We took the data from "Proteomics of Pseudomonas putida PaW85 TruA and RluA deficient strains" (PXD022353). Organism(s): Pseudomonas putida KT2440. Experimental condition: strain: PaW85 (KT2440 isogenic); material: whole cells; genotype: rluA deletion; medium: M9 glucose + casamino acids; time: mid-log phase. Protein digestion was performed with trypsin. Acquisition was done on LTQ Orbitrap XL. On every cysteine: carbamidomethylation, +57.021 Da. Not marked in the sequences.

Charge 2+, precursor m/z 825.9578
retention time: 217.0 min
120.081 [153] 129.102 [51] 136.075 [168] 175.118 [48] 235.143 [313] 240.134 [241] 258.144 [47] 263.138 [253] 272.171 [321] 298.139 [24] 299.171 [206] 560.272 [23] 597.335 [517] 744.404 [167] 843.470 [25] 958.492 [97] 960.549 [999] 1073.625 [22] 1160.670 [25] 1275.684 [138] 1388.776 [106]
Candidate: YVIDSIPIYVIAER
Certainty: 90%
Mods: none
Chemical formula: C78H123N17O22
Error: -1.1 ppm
Share of listed intensity explained: 53%
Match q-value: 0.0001
Protein: Type I restriction enzyme EcoAI R protein (hsdR, Q88DS9)
Residues the ladder does not order: Y1-V2, P7-E13
Matched peaks: [(136.075, "imm Y"), (175.118, "y1"), (235.143, "a2"), (263.138, "b2"), (560.272, "b5-H2O"), (960.549, "y8"), (1073.625, "y9"), (1160.670, "y10"), (1275.684, "y11"), (1388.776, "y12")]
Likely interfering peptide: GTVVELDHLAAAIKDKHLIGAAIDVFPVEPR/4 at m/z 824.46, with b3 258.144, y2 272.171, y5 597.335, y6 744.404, y7 843.470, y8 958.492